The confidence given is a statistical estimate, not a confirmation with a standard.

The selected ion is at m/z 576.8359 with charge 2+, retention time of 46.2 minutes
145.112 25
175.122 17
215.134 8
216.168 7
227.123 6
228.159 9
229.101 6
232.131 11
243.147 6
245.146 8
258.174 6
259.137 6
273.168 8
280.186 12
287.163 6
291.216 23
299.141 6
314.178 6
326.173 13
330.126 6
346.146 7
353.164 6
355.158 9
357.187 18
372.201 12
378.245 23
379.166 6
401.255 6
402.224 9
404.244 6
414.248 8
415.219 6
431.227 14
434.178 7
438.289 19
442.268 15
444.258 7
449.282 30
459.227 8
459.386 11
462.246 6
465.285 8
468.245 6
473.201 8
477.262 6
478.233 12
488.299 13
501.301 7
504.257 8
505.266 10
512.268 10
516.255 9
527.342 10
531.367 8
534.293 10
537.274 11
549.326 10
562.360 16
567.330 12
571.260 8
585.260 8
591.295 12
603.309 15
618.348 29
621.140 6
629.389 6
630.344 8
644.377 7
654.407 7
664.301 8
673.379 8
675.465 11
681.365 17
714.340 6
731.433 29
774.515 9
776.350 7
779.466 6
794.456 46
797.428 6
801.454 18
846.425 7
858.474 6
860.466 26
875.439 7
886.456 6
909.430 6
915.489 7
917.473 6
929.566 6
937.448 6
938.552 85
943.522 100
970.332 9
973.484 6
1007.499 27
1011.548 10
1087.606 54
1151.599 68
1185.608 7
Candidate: [iTRAQ4plex]-SM[Oxidation]VIIASK[iTRAQ4plex]
Assignment confidence: strong
Formula: C45[13C]6H93N11[15N]2O14S
Monoisotopic mass: 1151.6828 Da
Share of listed intensity explained: 9%
Bonds covered: 6 of 7
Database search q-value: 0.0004
Taxon: Acidithiobacillus ferrooxidans
Precursor neutral mass: 1151.657 Da
Peak identities: 291.216 is y1, 378.245 is y2, 414.248 is b3-CH4SO, 449.282 is y3, 562.360 is y4, 675.465 is y5, 774.515 is y6

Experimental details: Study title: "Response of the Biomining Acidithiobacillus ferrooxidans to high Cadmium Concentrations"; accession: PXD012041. Taxon: Acidithiobacillus ferrooxidans ATCC 53993. Protein digestion was performed with trypsin. The mass spectrometer used for acquisition was TripleTOF 5600.